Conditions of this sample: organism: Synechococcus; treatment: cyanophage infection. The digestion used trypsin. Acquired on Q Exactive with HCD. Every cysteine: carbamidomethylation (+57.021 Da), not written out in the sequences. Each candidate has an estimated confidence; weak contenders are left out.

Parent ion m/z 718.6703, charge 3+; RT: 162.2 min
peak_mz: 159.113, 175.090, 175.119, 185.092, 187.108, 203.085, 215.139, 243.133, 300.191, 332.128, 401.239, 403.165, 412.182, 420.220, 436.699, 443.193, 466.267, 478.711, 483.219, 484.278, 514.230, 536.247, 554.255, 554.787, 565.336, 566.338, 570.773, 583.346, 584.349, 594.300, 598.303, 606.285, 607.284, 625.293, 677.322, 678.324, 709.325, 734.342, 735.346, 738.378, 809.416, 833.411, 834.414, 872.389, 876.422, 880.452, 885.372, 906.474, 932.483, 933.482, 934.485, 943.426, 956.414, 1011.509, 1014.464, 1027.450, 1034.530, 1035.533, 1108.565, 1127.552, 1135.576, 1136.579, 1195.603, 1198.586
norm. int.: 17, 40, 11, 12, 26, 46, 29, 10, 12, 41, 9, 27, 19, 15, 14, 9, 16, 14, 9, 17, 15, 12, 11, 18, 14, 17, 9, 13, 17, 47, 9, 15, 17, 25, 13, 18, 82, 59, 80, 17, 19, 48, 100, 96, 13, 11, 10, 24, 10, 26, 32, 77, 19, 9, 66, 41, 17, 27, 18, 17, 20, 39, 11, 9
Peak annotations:
  175.09 a2
  175.12 y1
  203.09 b2
  332.13 b3
  403.17 b4
  412.18 internal PAAGD
  436.70 y7^2
  483.22 internal PAAGDA
  594.30 y5
  709.33 y6
  872.39 y7
  876.42 y18^2
  885.37 b10
  943.43 y8
  956.41 b11
  1014.46 y9
  1027.45 b12
  1127.55 y10
  1198.59 y11
Putative peptide: AMEAPAAGDAAALAAYN(deam)NTFGR
Confidence: 0.98
Alternatives: nothing close
Modifications: deamidation on N17; Mass error: +2.0 ppm; Share of listed intensity explained: 41%; Bond coverage: 12 of 21; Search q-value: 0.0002; Order not shown by the fragments: A1-M2, P5-A10, N18-G21